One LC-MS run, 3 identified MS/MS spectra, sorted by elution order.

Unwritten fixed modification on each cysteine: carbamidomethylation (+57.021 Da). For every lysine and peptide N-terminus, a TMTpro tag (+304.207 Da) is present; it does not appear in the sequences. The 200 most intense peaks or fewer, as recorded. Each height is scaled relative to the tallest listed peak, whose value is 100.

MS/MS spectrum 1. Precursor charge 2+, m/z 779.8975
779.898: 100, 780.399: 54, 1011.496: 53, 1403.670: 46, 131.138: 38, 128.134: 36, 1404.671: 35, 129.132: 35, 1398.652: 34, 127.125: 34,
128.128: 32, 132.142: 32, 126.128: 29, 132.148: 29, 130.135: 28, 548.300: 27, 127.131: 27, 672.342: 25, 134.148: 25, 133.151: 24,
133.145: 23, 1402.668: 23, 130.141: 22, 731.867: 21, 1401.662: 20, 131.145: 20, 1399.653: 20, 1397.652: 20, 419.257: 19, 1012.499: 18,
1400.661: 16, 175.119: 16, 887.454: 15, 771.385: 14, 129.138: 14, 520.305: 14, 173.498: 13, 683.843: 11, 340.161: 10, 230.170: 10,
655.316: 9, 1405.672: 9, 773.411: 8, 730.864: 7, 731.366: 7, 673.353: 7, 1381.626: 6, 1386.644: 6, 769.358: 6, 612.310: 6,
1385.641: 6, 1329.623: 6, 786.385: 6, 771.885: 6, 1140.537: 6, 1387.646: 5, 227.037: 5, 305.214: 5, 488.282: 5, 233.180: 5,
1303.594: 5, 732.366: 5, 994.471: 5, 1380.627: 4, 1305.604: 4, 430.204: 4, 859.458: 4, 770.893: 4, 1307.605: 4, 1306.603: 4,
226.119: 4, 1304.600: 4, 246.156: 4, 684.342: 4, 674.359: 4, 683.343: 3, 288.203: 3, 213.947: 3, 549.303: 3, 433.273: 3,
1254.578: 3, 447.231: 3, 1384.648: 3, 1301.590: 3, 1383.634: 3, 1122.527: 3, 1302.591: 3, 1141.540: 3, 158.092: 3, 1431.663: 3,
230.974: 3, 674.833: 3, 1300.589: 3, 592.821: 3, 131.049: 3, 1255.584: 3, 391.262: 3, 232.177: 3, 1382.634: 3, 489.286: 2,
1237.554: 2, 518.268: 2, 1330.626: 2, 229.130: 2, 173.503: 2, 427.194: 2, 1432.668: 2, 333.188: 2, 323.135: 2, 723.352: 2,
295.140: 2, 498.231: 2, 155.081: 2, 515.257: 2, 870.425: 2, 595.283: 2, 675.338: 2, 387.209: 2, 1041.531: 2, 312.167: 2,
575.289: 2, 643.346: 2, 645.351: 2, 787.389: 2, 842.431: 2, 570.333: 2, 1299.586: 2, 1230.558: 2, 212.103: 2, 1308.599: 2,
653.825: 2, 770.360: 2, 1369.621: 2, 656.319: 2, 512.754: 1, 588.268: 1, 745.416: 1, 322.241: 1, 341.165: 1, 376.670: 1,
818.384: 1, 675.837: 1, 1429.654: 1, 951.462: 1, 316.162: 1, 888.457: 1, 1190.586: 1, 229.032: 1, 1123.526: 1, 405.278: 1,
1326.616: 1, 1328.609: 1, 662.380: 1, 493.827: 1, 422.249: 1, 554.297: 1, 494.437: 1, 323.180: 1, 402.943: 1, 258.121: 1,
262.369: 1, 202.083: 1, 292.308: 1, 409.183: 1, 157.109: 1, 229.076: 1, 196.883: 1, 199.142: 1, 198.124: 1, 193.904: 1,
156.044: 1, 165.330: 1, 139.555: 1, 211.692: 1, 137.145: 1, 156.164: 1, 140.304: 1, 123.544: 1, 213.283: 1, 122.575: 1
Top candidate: NEPQNPGANSAR - 99%
Chemical formula: C57[13C]7H104N20[15N]2O23; Calculated mass: 1557.7820 Da; Taxon: Rattus norvegicus; Order not shown by the fragments: none
Identified fragments:
- 175.119: y1
- 246.156: y2
- 333.188: y3
- 447.231: y4
- 518.268: y5
- 575.289: y6
- 672.342: y7
- 786.385: y8
- 1011.496: y10
- 1140.537: y11
- 419.257: b1
- 548.300: b2
- 645.351: b3
- 773.411: b4
- 887.454: b5
- 1041.531: b7
- 157.109: y1-H2O
- 158.092: y1-NH3
- 229.130: y2-NH3
- 316.162: y3-NH3
- 430.204: y4-NH3
- 655.316: y7-NH3
- 769.358: y8-NH3
- 994.471: y10-NH3
- 1122.527: y11-H2O
- 870.425: b5-NH3
- 391.262: a1
- 520.305: a2
- 745.416: a4
- 859.458: a5
- 770.893: precursor-H2O++
- 771.385: precursor-NH3++
- 779.898: precursor++
- 155.081: int(PG)
- 198.124: int(PQ-CO)
- 202.083: int(NS)
- 212.103: int(NP)
- 226.119: int(PQ)
- 340.161: int(PQN)
- 427.194: int(PGANS)
- 498.231: int(PGANSA)
- 305.214: intact tag
- 126.128: tag reporter
- 127.125: tag reporter
- 127.131: tag reporter
- 128.128: tag reporter
- 128.134: tag reporter
- 129.132: tag reporter
- 129.138: tag reporter
- 130.135: tag reporter
- 130.141: tag reporter
- 131.138: tag reporter
- 131.145: tag reporter
- 132.142: tag reporter
- 132.148: tag reporter
- 133.145: tag reporter
- 133.151: tag reporter
- 134.148: tag reporter
- 341.165: int(PQN) iso1
- 549.303: b2 iso1
- 656.319: y7-NH3 iso1
- 770.360: y8-NH3 iso1
- 771.885: precursor-NH3++ iso1
- 780.399: precursor++ iso1
- 787.389: y8 iso1
- 888.457: b5 iso1
- 1012.499: y10 iso1
- 1123.526: y11-H2O iso1
- 1141.540: y11 iso1

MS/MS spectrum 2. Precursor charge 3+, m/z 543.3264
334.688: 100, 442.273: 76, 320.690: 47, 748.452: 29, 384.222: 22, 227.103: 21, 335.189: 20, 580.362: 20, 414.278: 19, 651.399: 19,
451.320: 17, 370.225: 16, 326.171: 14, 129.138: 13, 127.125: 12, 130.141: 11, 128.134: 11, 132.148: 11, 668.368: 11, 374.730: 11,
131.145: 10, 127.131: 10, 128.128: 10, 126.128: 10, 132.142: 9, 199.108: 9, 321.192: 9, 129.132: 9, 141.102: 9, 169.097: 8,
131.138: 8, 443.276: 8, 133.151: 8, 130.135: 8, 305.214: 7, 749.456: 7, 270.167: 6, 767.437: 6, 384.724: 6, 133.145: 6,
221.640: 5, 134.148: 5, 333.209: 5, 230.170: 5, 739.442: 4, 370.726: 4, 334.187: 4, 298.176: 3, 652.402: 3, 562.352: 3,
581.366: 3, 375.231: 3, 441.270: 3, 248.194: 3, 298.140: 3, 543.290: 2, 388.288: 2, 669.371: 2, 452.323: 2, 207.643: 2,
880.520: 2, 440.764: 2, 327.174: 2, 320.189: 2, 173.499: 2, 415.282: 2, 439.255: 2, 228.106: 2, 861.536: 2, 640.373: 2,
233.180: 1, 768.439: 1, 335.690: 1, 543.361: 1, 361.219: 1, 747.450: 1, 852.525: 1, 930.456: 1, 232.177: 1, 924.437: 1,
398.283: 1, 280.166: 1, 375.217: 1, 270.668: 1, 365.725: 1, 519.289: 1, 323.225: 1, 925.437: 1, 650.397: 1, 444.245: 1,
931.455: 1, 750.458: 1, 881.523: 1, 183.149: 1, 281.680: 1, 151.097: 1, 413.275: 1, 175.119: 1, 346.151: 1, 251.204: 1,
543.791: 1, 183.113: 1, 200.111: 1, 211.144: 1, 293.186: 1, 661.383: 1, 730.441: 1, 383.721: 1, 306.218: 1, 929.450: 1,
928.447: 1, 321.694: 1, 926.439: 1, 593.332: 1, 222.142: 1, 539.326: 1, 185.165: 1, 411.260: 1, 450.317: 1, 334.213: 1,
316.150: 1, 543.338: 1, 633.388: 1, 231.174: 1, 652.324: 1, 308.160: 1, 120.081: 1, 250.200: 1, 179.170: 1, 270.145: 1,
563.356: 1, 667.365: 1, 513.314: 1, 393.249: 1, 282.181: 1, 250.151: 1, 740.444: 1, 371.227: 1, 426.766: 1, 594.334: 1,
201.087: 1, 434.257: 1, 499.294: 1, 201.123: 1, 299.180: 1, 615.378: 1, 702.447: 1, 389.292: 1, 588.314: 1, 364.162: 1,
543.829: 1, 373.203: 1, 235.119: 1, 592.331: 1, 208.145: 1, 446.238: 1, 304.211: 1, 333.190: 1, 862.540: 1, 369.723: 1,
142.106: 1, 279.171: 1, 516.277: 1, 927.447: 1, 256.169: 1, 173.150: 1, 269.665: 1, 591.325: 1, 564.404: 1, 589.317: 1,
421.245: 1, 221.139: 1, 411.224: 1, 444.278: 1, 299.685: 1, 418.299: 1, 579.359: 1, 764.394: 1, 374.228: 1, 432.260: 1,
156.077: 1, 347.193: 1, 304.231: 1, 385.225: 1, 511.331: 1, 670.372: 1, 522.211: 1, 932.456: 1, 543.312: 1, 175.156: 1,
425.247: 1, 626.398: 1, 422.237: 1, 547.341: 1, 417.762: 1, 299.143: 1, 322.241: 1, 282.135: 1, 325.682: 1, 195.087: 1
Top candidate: HPEVLPAEK - 99%
Chemical formula: C62[13C]14H124N14[15N]4O20; Calculated mass: 1626.9590 Da; Taxon: Rattus norvegicus; Order not shown by the fragments: none
Identified fragments:
- 451.320: y1
- 580.362: y2
- 651.399: y3
- 748.452: y4
- 374.730: y4++
- 861.536: y5
- 442.273: b1
- 221.640: b1++
- 539.326: b2
- 270.167: b2++
- 668.368: b3
- 334.688: b3++
- 767.437: b4
- 384.222: b4++
- 880.520: b5
- 440.764: b5++
- 562.352: y2-H2O
- 281.680: y2-H2O++
- 633.388: y3-H2O
- 730.441: y4-H2O
- 365.725: y4-H2O++
- 325.682: b3-H2O++
- 375.217: b4-H2O++
- 414.278: a1
- 511.331: a2
- 640.373: a3
- 739.442: a4
- 852.525: a5
- 141.102: int(PA-CO)
- 169.097: int(PA)
- 183.149: int(LP-CO)
- 199.108: int(PE-CO)
- 201.087: int(AE)
- 211.144: int(LP)
- 227.103: int(PE)
- 282.181: int(LPA)
- 298.140: int(PAE)
- 308.160: int(PEV-H2O)
- 326.171: int(PEV)
- 411.224: int(LPAE)
- 439.255: int(PEVL)
- 305.214: intact tag
- 126.128: tag reporter
- 127.125: tag reporter
- 127.131: tag reporter
- 128.128: tag reporter
- 128.134: tag reporter
- 129.132: tag reporter
- 129.138: tag reporter
- 130.135: tag reporter
- 130.141: tag reporter
- 131.138: tag reporter
- 131.145: tag reporter
- 132.142: tag reporter
- 132.148: tag reporter
- 133.145: tag reporter
- 133.151: tag reporter
- 134.148: tag reporter
- 142.106: int(PA-CO) iso1
- 200.111: int(PE-CO) iso1
- 222.142: b1++ iso1
- 228.106: int(PE) iso1
- 270.668: b2++ iso1
- 299.143: int(PAE) iso1
- 306.218: intact tag iso1
- 327.174: int(PEV) iso1
- 335.189: b3++ iso1
- 335.690: b3++ iso2
- 375.231: y4++ iso1
- 384.724: b4++ iso1
- 385.225: b4++ iso2
- 415.282: a1 iso1
- 443.276: b1 iso1
- 444.278: b1 iso2
- 452.323: y1 iso1
- 563.356: y2-H2O iso1
- 581.366: y2 iso1
- 652.402: y3 iso1
- 669.371: b3 iso1
- 670.372: b3 iso2
- 740.444: a4 iso1
- 749.456: y4 iso1
- 750.458: y4 iso2
- 768.439: b4 iso1
- 862.540: y5 iso1
- 881.523: b5 iso1

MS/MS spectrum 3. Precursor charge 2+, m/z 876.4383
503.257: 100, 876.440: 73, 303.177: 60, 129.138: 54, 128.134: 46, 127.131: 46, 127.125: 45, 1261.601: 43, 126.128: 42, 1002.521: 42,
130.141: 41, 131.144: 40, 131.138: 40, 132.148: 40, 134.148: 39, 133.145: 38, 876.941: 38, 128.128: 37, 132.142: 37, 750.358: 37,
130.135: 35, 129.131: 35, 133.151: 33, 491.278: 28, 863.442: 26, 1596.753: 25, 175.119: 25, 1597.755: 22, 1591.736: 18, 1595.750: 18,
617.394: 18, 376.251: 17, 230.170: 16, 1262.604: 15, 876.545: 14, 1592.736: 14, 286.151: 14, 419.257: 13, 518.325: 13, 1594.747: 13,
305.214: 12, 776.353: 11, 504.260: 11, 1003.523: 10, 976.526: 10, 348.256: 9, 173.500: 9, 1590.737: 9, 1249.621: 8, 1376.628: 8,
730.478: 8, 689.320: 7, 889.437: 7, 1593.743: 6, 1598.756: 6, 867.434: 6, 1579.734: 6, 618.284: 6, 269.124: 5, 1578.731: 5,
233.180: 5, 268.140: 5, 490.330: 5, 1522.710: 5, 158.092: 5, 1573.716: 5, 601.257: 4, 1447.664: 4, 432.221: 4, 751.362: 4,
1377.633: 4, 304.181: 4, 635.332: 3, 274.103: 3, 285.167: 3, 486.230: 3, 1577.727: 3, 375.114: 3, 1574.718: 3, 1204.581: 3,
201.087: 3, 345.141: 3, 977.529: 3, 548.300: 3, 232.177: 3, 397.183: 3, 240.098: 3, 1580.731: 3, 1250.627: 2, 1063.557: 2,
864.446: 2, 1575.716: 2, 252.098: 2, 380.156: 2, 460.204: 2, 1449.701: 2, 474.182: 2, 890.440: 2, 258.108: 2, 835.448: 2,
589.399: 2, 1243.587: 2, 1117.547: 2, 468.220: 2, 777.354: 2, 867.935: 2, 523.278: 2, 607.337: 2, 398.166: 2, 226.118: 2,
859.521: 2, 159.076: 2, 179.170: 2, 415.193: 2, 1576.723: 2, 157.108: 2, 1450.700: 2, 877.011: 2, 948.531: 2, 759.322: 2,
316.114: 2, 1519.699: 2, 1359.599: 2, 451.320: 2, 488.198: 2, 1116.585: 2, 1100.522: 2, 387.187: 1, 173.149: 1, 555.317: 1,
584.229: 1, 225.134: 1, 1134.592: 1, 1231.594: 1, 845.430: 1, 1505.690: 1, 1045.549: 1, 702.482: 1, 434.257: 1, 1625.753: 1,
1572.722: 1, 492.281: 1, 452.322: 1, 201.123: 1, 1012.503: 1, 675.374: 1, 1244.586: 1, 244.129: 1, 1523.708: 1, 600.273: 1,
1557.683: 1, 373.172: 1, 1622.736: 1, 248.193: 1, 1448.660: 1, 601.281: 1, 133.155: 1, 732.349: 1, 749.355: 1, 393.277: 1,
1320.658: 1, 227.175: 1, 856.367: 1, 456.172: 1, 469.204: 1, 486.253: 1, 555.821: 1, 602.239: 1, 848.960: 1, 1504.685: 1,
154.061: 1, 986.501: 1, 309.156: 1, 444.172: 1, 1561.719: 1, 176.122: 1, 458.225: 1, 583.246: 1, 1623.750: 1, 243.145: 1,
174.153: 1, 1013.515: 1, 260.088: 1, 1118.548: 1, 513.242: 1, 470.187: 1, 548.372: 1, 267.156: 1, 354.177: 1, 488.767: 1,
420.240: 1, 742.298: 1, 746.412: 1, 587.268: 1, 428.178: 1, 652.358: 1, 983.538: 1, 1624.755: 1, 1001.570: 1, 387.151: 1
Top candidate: ADGSDLISADAEQR - 99%
Chemical formula: C65[13C]7H119N19[15N]2O29; Calculated mass: 1750.8658 Da; Order not shown by the fragments: none
Identified fragments:
- 175.119: y1
- 303.177: y2
- 432.221: y3
- 503.257: y4
- 618.284: y5
- 689.320: y6
- 776.353: y7
- 889.437: y8
- 1002.521: y9
- 1117.547: y10
- 1204.581: y11
- 1261.601: y12
- 1376.628: y13
- 376.251: b1
- 491.278: b2
- 548.300: b3
- 635.332: b4
- 750.358: b5
- 863.442: b6
- 976.526: b7
- 1063.557: b8
- 1134.592: b9
- 1249.621: b10
- 1320.658: b11
- 1449.701: b12
- 157.108: y1-H2O
- 158.092: y1-NH3
- 285.167: y2-H2O
- 286.151: y2-NH3
- 415.193: y3-NH3
- 486.230: y4-NH3
- 600.273: y5-H2O
- 601.257: y5-NH3
- 759.322: y7-NH3
- 1100.522: y10-NH3
- 1243.587: y12-H2O
- 1359.599: y13-NH3
- 732.349: b5-H2O
- 845.430: b6-H2O
- 1045.549: b8-H2O
- 1116.585: b9-H2O
- 348.256: a1
- 607.337: a4
- 835.448: a6
- 948.531: a7
- 867.434: precursor-H2O++
- 876.440: precursor++
- 159.076: int(SA)
- 201.087: int(AE)
- 201.123: int(IS)
- 227.175: int(LI)
- 240.098: int(EQ-H2O)
- 258.108: int(EQ)
- 260.088: int(DGS)
- 274.103: int(SAD)
- 316.114: int(DAE)
- 345.141: int(SADA)
- 373.172: int(GSDL)
- 375.114: int(DGSD)
- 387.151: int(ADAE)
- 387.187: int(ISAD)
- 444.172: int(DAEQ)
- 305.214: intact tag
- 126.128: tag reporter
- 127.125: tag reporter
- 127.131: tag reporter
- 128.128: tag reporter
- 128.134: tag reporter
- 129.131: tag reporter
- 129.138: tag reporter
- 130.135: tag reporter
- 130.141: tag reporter
- 131.138: tag reporter
- 131.144: tag reporter
- 132.142: tag reporter
- 132.148: tag reporter
- 133.145: tag reporter
- 133.151: tag reporter
- 133.155: tag reporter
- 134.148: tag reporter
- 176.122: y1 iso1
- 304.181: y2 iso1
- 492.281: b2 iso1
- 504.260: y4 iso1
- 751.362: b5 iso1
- 777.354: y7 iso1
- 864.446: b6 iso1
- 867.935: precursor-H2O++ iso1
- 876.941: precursor++ iso1
- 890.440: y8 iso1
- 977.529: b7 iso1
- 1003.523: y9 iso1
- 1118.548: y10 iso1
- 1244.586: y12-H2O iso1
- 1250.627: b10 iso1
- 1262.604: y12 iso1
- 1377.633: y13 iso1
- 1450.700: b12 iso1

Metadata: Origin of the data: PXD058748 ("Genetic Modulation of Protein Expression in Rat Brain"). Species of origin: Rattus norvegicus. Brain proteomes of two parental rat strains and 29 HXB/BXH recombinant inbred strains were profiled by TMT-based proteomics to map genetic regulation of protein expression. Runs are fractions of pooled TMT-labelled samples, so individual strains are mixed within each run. Sample details: material: whole brain. The peptides come from proteins digested with trypsin. Measured on Orbitrap Fusion (HCD).